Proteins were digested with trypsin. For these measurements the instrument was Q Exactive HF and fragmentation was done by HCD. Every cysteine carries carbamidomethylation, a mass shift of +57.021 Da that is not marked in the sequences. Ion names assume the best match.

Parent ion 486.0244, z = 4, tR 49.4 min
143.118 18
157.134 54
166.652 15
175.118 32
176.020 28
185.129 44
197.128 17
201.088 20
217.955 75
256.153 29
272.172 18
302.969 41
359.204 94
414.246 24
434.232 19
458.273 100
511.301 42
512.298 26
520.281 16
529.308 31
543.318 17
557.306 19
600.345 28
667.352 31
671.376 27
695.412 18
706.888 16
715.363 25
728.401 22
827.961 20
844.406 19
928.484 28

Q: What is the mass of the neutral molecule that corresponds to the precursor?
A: Neutral mass: 1940.068 Da; formula: (m/z − 1.00728) × 4.

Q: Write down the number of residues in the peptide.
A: It contains 19 residues.

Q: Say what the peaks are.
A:
175.12  y1
272.17  y2
359.20  y3
458.27  y4
529.31  y5
600.35  y6
715.36  y7
928.48  y9
185.13  b2
671.38  b13^2
706.89  b14^2
557.31  b17^3
511.30  y5-H2O
256.15  y5-H2O^2
520.28  y10-NH3^2
157.13  a2

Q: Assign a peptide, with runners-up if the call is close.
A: LAVDKSASLKNVDAAVSPR, 0.99

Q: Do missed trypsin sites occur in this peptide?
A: Cleavage was missed after K5 and K10, for a total of 2.

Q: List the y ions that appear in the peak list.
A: y1, y2, y3, y4, y5, y6, y7 and y9.

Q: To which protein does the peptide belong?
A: Msx2-interacting protein (SPEN, Q96T58), residues 2085 to 2103.

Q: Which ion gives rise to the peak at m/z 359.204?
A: m/z 359.204, ion y3, the last 3 residues (SPR), charge 1+.